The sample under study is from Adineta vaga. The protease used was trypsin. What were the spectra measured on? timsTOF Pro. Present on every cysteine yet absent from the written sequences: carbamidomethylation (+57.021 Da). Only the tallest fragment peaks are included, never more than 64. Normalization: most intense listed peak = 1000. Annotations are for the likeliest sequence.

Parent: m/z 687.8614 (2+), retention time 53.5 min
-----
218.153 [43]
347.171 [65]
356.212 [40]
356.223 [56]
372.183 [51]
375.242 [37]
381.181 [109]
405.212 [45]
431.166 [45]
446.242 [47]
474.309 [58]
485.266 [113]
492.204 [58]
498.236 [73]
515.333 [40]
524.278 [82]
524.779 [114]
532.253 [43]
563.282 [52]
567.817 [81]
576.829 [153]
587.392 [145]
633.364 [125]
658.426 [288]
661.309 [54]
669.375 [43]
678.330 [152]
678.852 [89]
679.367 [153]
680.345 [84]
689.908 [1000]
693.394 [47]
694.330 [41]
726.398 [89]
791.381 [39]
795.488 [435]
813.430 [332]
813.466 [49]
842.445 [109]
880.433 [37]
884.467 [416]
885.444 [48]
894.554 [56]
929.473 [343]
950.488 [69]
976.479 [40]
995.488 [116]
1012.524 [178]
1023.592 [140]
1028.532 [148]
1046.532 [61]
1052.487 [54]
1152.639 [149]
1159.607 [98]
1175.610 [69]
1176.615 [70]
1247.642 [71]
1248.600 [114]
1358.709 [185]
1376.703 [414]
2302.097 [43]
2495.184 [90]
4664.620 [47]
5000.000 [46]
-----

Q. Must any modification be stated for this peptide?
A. Nope.

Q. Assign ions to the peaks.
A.
ion	m/z
y(2)	218.153
b(3)	347.171
b(4)	446.242
y(5)-NH3	563.282
b(6)-H2O	678.330
parent-H2O 2+	678.852
y(6)	679.367
y(7)	842.445
y(8)	929.473
b(9)-H2O	976.479
y(9)	1028.532
y(10)	1175.610
y(10) iso1	1176.615

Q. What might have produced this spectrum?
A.
1) QAFVSYVQAYAK (confidence 99%)

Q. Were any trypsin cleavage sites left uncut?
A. None.

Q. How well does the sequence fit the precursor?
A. m/z calculated: 687.8563. Resulting error: +7.5 ppm.

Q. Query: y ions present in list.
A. y2, y6, y7, y8, y9 and y10.